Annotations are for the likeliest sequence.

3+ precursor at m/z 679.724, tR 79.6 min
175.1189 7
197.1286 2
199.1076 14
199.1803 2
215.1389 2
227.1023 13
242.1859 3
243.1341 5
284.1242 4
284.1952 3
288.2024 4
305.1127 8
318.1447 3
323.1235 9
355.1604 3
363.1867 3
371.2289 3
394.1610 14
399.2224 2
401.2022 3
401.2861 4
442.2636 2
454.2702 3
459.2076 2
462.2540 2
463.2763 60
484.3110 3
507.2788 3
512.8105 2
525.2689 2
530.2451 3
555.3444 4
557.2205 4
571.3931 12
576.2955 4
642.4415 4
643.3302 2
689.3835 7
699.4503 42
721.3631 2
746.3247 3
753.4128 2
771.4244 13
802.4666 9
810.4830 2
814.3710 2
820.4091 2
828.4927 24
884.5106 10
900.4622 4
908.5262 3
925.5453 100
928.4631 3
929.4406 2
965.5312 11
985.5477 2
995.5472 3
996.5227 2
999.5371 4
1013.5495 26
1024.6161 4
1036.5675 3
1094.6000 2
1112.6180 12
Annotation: 175.1189 -> y(1) | 288.2024 -> y(2) | 401.2861 -> y(3) | 571.3931 -> y(5) | 699.4503 -> y(7) | 828.4927 -> y(8) | 925.5453 -> y(9) | 463.2763 -> y(9)^2 | 1024.6161 -> y(10) | 512.8105 -> y(10)^2 | 242.1859 -> b(2) | 371.2289 -> b(3) | 484.3110 -> b(4) | 555.3444 -> b(5) | 771.4244 -> b(7) | 884.5106 -> b(8) | 1013.5495 -> b(9) | 507.2788 -> b(9)^2 | 1112.6180 -> b(10) | 810.4830 -> y(8)-H2O | 908.5262 -> y(9)-NH3 | 454.2702 -> y(9)-H2O^2 | 689.3835 -> y(13)-H2O^2 | 753.4128 -> b(7)-H2O | 995.5472 -> b(9)-H2O | 996.5227 -> b(9)-NH3 | 1094.6000 -> b(10)-H2O | 197.1286 -> VP internal | 199.1076 -> PE-CO internal | 215.1389 -> EI-CO internal | 227.1023 -> PE internal | 243.1341 -> EI internal | 284.1242 -> PEG internal | 284.1952 -> GLI internal | 355.1604 -> PEGA internal | 401.2022 -> EIAS internal | 442.2636 -> KEIA internal | 459.2076 -> SELE internal | 525.2689 -> PEGAGL internal
Proposed peptide: LKEIASELEVPEGAGLIIR 99%
Elemental formula: C91H157N23O29; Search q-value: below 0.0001; Source protein: Ribonuclease E (rne, A1B6A5); Organism: Paracoccus denitrificans; Measured neutral mass: 2036.150 Da

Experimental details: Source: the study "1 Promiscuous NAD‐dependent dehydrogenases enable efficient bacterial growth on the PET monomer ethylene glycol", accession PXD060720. The sample is from Paracoccus denitrificans SD1. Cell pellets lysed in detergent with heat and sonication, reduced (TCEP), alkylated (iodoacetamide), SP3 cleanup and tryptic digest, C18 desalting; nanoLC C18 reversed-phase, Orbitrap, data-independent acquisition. The sample: material: cells. Digestion protease: trypsin. Instrument used: Orbitrap Exploris 480. Fragmentation used: HCD.